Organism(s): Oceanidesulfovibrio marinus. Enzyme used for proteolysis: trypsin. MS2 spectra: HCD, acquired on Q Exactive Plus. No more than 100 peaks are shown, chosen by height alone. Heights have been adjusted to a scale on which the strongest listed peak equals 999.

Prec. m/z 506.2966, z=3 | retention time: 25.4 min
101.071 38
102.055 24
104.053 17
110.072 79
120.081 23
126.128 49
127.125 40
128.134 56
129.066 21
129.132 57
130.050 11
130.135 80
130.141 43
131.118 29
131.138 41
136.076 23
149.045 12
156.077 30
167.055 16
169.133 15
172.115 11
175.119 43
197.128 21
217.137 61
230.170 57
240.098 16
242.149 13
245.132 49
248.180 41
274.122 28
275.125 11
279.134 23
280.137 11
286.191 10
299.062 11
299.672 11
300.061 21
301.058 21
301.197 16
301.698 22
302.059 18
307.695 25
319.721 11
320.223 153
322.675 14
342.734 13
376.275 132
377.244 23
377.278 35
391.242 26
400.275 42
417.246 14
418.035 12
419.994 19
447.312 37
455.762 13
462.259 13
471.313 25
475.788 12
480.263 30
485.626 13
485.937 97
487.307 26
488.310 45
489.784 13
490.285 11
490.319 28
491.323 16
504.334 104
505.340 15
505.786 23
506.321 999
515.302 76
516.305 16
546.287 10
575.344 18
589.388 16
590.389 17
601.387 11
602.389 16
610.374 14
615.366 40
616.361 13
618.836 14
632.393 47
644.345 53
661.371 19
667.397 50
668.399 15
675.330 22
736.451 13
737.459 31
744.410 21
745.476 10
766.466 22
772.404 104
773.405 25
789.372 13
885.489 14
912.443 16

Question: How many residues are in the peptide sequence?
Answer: Length: 9 residues.

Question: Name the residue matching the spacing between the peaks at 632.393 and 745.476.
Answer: A gap of 113.083 fits leucine or isoleucine (L/I), residue mass 113.084.

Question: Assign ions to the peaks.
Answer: [(376.275, "y1+"), (772.404, "b5+"), (504.334, "y2+"), (130.135, "reporter"), (515.302, "b3+"), (230.170, "tag ion"), (129.132, "reporter"), (128.134, "reporter"), (644.345, "b4+"), (126.128, "reporter"), (632.393, "y3+"), (130.141, "reporter"), (400.275, "b2+"), (131.138, "reporter"), (615.366, "y3-NH3+"), (127.125, "reporter"), (101.071, "imm Q"), (377.278, "y1+ isotope"), (487.307, "a3+"), (773.405, "b5+ isotope"), (102.055, "imm E"), (744.410, "a5+"), (516.305, "b3+ isotope"), (505.340, "y2+ isotope"), (885.489, "b6+"), (745.476, "y4+")]

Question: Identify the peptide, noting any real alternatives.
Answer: {"(tmt)-GLDEQLQQK(tmt)": 0.99}

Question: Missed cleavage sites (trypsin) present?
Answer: None present.

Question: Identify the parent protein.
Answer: DctP family TRAP transporter solute-binding subunit (E8L03_00915, A0ABX6NCU5), residues 130 to 138 (other genes whose proteins hold it: 1).

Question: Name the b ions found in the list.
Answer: b2, b3, b4, b5 and b6.